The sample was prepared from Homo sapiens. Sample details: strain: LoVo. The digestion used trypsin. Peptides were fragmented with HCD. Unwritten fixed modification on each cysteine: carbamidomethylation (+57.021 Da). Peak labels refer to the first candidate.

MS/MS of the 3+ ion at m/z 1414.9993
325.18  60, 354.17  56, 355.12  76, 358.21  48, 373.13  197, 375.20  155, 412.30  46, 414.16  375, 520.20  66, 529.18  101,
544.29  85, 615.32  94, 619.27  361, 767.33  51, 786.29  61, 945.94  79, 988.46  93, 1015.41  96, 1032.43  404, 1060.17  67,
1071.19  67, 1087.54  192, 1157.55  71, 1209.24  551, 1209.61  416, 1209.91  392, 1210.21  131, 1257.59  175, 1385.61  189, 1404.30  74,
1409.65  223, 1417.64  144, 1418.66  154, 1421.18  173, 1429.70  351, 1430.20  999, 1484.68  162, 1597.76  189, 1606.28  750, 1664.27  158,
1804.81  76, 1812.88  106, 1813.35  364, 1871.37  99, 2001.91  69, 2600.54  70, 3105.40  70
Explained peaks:
358.21 y(3)+
544.29 y(4)+
615.32 y(5)+
988.46 y(8)+
1087.54 y(9)+
1417.64 y(12)+
945.94 y(16)++
1429.70 y(25)++
1606.28 y(28)++
1812.88 y(32)++
375.20 b(3)+
619.27 b(5)+
1032.43 b(9)+
1385.61 b(12)+
1421.18 y(25)-NH3++
1597.76 y(28)-NH3++
1015.41 b(9)-NH3+
355.12 int(QED-H2O)
373.13 int(QED)
520.20 int(FQED)
1430.20 y(25)++ isotope
Best hit: VFQEDPNSDPQQPTFSLTAHLHQAHSQDVNCVAWNPK 0.90
Molecular formula: C185H272N54O60S | Calculated mass: 4241.9614 Da | Mass error: +3.5 ppm | Source protein: Probable cytosolic iron-sulfur protein assembly protein CIAO1 (CIAO1, O76071) | Neutral mass: 4241.976 Da | Order not shown by the fragments: V1-Q3, E4-D5, P6-D9, P10-Q12, P13-L21, H22-H25, S26-D28, N30-V32, N35-K37